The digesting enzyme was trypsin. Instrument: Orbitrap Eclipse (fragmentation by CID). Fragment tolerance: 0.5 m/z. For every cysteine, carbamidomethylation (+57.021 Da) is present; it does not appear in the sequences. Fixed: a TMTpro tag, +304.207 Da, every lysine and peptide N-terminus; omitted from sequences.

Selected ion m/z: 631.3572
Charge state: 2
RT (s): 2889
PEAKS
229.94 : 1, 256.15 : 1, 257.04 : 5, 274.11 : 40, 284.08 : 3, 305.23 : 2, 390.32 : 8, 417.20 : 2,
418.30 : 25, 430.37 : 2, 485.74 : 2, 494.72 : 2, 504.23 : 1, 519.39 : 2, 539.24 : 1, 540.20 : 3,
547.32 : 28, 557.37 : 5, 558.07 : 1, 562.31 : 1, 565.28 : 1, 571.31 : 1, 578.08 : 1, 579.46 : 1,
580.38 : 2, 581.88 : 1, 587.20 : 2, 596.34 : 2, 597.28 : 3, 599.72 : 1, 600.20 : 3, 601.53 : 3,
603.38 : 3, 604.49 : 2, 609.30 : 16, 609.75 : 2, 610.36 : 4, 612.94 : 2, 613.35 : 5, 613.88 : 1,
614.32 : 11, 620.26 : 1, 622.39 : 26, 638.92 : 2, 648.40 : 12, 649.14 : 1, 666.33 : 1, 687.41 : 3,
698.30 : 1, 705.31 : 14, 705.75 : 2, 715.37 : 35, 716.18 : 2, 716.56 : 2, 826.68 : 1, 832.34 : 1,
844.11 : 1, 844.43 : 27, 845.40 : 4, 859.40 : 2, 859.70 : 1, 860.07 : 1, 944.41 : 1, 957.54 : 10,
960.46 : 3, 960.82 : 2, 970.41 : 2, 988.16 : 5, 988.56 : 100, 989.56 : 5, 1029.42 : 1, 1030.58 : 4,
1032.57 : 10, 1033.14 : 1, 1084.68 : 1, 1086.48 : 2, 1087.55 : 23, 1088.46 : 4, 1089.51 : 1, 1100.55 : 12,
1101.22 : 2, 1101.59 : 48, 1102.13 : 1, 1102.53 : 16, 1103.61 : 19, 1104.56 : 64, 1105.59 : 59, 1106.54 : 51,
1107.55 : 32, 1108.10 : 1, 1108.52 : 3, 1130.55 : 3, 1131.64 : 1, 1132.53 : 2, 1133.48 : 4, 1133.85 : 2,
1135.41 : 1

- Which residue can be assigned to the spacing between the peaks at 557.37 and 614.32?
  The distance between the peaks is 56.95, which fits the residue mass of glycine (G), 57.02.

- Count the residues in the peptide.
  Residues: 9.

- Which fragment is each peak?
  y(2) +VR 274.11, y(5) +PGE 557.37, y(6) +G 614.32, y(7) +T 715.37, y(8) +E 844.43, b(1) +L 418.30, b(2) +E 547.32, b(3) +T 648.40, b(4) +G 705.31, b(7) +PGE 988.56, b(8) +V 1087.55, y(5)-17 540.20, y(6)-18 596.34, y(6)-17 597.28, b(4)-18 687.41, a(1) 390.32, a(2) 519.39, prec-18^2+ 622.39, y(7) isotope 716.18, y(8) isotope 845.40, b(7) isotope 989.56, b(8) isotope 1088.46

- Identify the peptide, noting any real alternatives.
  * LETGPGEVR - 0.99

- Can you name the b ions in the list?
  b1, b2, b3, b4, b7 and b8.

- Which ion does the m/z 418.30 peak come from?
  Peak m/z 418.30 -> b(1): the first residue (L), charge 1+.